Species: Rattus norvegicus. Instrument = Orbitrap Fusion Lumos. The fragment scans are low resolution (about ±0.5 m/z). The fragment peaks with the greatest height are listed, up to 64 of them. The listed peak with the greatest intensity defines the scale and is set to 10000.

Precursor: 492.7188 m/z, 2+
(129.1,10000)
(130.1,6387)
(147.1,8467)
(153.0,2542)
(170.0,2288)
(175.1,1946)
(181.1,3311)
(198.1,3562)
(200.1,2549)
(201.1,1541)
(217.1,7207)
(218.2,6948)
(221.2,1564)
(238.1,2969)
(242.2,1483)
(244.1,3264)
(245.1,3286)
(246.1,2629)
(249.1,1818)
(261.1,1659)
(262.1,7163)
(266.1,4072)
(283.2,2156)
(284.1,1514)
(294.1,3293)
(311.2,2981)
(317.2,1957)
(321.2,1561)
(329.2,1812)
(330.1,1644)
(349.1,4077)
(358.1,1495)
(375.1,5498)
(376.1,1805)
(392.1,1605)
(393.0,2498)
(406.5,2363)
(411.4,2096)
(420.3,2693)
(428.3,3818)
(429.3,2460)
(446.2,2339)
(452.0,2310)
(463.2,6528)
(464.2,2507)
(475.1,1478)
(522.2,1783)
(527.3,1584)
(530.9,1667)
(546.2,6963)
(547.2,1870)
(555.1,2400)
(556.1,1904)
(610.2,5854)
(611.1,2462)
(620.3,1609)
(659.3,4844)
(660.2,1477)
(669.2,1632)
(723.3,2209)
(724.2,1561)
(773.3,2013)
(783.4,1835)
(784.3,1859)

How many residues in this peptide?
Residues: 8.

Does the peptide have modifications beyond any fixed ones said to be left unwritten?
Affirmative: oxidation on M1 and oxidation on M4.

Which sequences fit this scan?
M[+15.9949]NLM[+15.9949]NMAK, near certain, 98%

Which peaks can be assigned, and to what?
129.1 y1-18
147.1 y1
200.1 y2-18
244.1 b2-18
245.1 b2-17
262.1 b2
349.1 y3
358.1 b3-17
375.1 b3
376.1 b3 13C
446.2 y4-17
463.2 y4
464.2 y4 13C
522.2 b4
610.2 y5
611.1 y5 13C
723.3 y6

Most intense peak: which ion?
The signal at m/z 129.1 is annotated y1-18: the last residue (K), charge 1+ after loss of water.

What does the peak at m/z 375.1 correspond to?
The identity of the m/z 375.1 peak is b3: the first 3 residues (MNL), charge 1+.

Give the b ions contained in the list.
b2, b3 and b4.

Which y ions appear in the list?
y1, y3, y4, y5 and y6.